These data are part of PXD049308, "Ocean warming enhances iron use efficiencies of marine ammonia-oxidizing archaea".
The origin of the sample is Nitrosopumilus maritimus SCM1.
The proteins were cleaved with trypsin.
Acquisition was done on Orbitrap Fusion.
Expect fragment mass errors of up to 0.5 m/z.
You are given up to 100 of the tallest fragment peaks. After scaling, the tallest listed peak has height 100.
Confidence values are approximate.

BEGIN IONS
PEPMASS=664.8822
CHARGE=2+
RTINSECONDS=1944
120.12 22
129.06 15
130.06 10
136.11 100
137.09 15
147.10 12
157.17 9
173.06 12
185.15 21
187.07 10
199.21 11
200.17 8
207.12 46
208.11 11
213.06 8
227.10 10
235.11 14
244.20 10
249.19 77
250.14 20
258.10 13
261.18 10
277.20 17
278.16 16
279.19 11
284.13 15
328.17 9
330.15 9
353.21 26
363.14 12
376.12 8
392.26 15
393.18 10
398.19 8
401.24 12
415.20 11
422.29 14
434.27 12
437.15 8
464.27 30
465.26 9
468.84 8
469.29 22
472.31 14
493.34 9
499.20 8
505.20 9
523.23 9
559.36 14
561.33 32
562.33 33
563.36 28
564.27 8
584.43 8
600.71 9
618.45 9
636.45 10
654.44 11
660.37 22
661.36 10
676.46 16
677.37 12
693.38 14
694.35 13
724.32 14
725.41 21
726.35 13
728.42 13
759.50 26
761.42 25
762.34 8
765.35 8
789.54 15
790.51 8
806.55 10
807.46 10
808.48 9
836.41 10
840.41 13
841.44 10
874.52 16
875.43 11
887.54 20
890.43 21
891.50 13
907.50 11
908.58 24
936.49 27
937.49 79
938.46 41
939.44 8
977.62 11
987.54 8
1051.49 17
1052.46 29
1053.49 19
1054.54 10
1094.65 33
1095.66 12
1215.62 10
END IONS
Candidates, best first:
  LAEQQSLSALLR, probable, 90%
Molecular formula: C57H101N17O19 | Theoretical neutral mass: 1327.7460 Da | Precursor error: +2.9 ppm | Intensity explained: 8% | Bonds covered: 7 of 11 | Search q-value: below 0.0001 | Source protein: DEAD/DEAH box helicase domain protein (Nmar_0944, A9A2C9) | Position in protein: 242-253 | Precursor neutral mass: 1327.750 Da | Order taken from the database: E3-Q4, S6-L7, L10-R12
Fragment ions: a2 or y1-H2O (157.17), b2 (185.15), y3 (401.24), y4 (472.31), y5 (559.36), y7 (759.50), b8-NH3 (840.41), y8 (887.54), y11 (1215.62)